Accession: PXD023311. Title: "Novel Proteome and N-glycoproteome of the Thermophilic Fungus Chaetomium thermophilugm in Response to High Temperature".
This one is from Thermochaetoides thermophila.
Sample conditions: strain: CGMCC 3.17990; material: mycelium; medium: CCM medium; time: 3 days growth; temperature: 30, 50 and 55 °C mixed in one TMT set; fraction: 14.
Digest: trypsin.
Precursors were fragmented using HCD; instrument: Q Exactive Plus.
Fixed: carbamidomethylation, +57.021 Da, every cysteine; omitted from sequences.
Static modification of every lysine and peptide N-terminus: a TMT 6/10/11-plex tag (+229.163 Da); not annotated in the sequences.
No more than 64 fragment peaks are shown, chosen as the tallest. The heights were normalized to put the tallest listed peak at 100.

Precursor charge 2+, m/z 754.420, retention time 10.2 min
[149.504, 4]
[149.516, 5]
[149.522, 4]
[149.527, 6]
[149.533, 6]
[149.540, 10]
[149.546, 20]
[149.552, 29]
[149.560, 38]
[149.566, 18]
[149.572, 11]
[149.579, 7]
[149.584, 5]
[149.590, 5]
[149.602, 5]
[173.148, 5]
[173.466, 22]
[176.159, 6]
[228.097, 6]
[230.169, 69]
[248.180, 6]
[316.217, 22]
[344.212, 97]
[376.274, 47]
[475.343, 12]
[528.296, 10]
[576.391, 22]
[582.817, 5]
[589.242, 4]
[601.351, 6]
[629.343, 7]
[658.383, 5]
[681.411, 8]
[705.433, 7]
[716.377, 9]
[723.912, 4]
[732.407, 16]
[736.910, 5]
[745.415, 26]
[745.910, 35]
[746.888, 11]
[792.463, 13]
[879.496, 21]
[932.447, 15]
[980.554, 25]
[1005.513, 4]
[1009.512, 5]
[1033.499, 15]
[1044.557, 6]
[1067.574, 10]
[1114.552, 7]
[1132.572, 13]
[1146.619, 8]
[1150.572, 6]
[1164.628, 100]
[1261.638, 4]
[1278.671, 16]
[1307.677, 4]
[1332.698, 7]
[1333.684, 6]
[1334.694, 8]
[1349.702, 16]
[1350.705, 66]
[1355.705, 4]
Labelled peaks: 376.274 is y1 +K; 475.343 is y2 +V; 576.391 is y3 +T; 705.433 is y4 +E; 792.463 is y5 +S; 879.496 is y6 +S; 1067.574 is y8 +ST; 1164.628 is y9 +P; 582.817 is y9(2+); 344.212 is b1 +N; 528.296 is b3 +PS; 629.343 is b4 +T; 716.377 is b5 +S; 932.447 is b7 +SE; 1033.499 is b8 +T; 1132.572 is b9 +V; 1146.619 is y9-H2O; 1114.552 is b9-H2O; 316.217 is a1; 601.351 is a4; 745.415 is prec-H2O(2+); 745.910 is prec-NH3(2+); 589.242 is int. PSTSSE; 230.169 is cleaved tag
Rank 1: NPSTSSETVK
ID confidence: 99%
Elemental formula: C58[13C]8H112N14[15N]2O23 | Calculated mass: 1506.8295 Da | Share of listed intensity explained: 57% | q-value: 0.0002 | Source protein: GDP-Man:Man(3)GlcNAc(2)-PP-Dol alpha-1,2-mannosyltransferase (CTHT_0015870, G0S238) | Protein positions: 384-393 | Species: Chaetomium thermophilum